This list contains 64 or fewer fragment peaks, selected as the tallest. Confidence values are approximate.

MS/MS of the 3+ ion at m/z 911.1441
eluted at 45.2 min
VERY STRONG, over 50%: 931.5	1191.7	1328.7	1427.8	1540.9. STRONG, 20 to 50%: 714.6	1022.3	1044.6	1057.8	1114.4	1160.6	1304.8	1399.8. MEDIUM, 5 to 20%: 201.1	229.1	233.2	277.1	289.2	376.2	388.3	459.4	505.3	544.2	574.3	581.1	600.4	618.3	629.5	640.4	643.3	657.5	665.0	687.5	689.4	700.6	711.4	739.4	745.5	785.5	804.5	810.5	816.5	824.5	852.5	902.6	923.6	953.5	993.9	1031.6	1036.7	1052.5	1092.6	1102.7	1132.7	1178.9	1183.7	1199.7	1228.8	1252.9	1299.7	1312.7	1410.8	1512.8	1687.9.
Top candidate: DLFELAGEREPAVIFIDEIDAVAAK
Match confidence: very strong
Mods: none; Formula: C124H195N29O40; Mass error: -0.4 ppm; Stretches of unproven order: D1-L2, E8-R9, A23-K25
Assignments: {"1427.8": "b13", "931.5": "y9", "1191.7": "y11", "1328.7": "b12", "1540.9": "b14", "1044.6": "y10", "1160.6": "b10", "1022.3": "y19(2+)", "1057.8": "y20(2+)", "1114.4": "y21(2+)", "714.6": "b13(2+)", "1399.8": "a13", "1304.8": "y12", "816.5": "y8", "1178.9": "y22(2+)", "505.3": "b4", "687.5": "y7", "1687.9": "b15", "1512.8": "a14", "665.0": "b12(2+)", "574.3": "y6", "459.4": "y5", "289.2": "y3", "1031.6": "b9", "376.2": "b3", "689.4": "b6", "618.3": "b5", "1299.7": "y24-H2O(2+)", "229.1": "b2", "629.5": "b11(2+)", "388.3": "y4", "581.1": "b10(2+)", "600.4": "b5-H2O", "1410.8": "b13-NH3", "993.9": "y18(2+)"}

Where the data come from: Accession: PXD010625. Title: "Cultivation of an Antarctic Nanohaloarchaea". Conditions of this sample: run type: fraction series; organism: Candidatus Nanohaloarchaeum antarcticus with Halorubrum lacusprofundi (enrichment co-culture); material: cells (whole cell protein extract); extract: SDS-PAGE gel slice, in-gel trypsin digest; fraction: gel slice 52-95 kDa. The sample was digested using trypsin. The data come from Orbitrap Fusion Lumos. Expect fragment mass errors of up to 0.5 m/z.